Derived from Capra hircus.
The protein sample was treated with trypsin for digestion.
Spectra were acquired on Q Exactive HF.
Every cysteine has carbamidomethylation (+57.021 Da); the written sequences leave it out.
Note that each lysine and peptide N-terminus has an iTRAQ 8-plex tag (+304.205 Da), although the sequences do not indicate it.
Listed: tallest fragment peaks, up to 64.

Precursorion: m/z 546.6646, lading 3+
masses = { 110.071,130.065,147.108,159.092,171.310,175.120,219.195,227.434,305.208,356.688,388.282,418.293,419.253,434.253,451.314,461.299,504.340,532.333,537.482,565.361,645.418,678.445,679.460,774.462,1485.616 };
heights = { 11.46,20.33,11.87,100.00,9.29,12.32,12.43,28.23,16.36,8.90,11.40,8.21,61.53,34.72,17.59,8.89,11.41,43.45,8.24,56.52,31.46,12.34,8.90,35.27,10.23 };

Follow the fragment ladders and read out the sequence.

The precursor appears at m/z 546.6646 with charge 3+; its neutral mass is 1636.972 Da.

y ladder, read from the C-terminal end, beginning with water plus a proton (19.018):
y1 451.314: +432.296 = K(+304.21)
y2 565.361: +114.047 = N
y3 678.445: +113.084 = L/I
From: last y ion; to: whole peptide (MH+); difference: 959.53 = a stretch that the mass alone does not identify

Beginning at a proton (1.007), read the b ions from the N-terminus:
b1 419.253: +418.246 = N with the terminal +304.21
b2 532.333: +113.080 = L/I
b3 645.418: +113.085 = L/I
b4 774.462: +129.044 = E

Given the precursor mass, the b ion at 774.462 and the y ion at 678.445 break bonds that are 186.08 apart: W

The matched peptide is NLLEWLNK, calculated mass 1636.976 Da. Telling L from I takes more than these masses.

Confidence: almost certain
Identified fragments: [(159.092, "imm. W"), (305.208, "intact tag"), (419.253, "b1"), (451.314, "y1"), (504.340, "a2"), (532.333, "b2"), (565.361, "y2"), (645.418, "b3"), (678.445, "y3"), (774.462, "b4")]